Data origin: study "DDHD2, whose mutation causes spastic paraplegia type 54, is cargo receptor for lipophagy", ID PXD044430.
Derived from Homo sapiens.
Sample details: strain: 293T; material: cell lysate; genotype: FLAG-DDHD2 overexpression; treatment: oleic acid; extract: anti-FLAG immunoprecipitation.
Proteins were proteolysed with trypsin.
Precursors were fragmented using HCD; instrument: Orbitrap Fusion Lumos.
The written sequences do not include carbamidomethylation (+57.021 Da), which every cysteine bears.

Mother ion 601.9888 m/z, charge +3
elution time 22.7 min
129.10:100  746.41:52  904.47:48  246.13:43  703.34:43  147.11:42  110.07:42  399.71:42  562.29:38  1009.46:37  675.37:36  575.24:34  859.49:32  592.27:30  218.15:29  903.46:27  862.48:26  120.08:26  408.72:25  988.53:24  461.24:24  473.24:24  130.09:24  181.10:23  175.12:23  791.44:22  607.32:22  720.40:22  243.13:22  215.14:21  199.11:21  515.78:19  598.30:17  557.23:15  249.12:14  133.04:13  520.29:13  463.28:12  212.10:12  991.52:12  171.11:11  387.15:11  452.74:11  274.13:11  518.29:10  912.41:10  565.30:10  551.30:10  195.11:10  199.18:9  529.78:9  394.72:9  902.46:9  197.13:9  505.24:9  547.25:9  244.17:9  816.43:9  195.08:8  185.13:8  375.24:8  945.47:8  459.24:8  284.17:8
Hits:
- RDDSTKLELALTGGEAK, very strong, 99%
PTMs: none | Precursor mass error: +4.0 ppm | Bonds covered: 10 of 16 | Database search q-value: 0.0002 | Protein: A-kinase anchor protein 1, mitochondrial (AKAP1, Q92667) | Protein positions: 125-141 | Organism: Homo sapiens | Measured neutral mass: 1802.945 Da | Residues whose order the peaks leave open: R1-T5, G13-E15
Peak assignments: 129.10 [y1-18], 130.09 [y1-17], 147.11 [y1], 218.15 [y2], 399.71 [b7-18^2+], 408.72 [b7^2+], 461.24 [y5], 473.24 [b8^2+], 529.78 [b9^2+], 547.25 [a5], 557.23 [b5-18], 562.29 [y6], 565.30 [b10^2+], 575.24 [b5], 675.37 [y7], 703.34 [b6], 746.41 [y8], 816.43 [b7], 859.49 [y9], 945.47 [b8], 988.53 [y10]